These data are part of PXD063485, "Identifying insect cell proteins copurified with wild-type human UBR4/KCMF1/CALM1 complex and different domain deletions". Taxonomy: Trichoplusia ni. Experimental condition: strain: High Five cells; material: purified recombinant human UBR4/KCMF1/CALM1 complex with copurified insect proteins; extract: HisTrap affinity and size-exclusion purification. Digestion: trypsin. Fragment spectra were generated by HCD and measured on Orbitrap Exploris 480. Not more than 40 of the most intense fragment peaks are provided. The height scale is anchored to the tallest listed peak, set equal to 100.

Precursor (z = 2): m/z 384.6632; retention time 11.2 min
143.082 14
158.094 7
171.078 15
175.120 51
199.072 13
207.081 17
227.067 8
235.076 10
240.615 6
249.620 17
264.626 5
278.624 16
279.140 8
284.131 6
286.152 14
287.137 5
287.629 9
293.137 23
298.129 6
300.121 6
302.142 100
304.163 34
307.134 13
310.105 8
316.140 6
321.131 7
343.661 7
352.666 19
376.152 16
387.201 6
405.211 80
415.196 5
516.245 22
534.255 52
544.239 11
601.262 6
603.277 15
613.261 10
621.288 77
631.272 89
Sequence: M[Oxidation]SGTNDK, 0.80; else something unlisted, 0.20
Assignments: 534.26 y5, 621.29 y6, 235.08 b2, 516.25 y5-H2O, 603.28 y6-H2O, 302.14 y6-H2O²⁺, 171.08 b2-CH4SO, 207.08 a2, 352.67 p-CH4SO²⁺, 376.15 p-NH3²⁺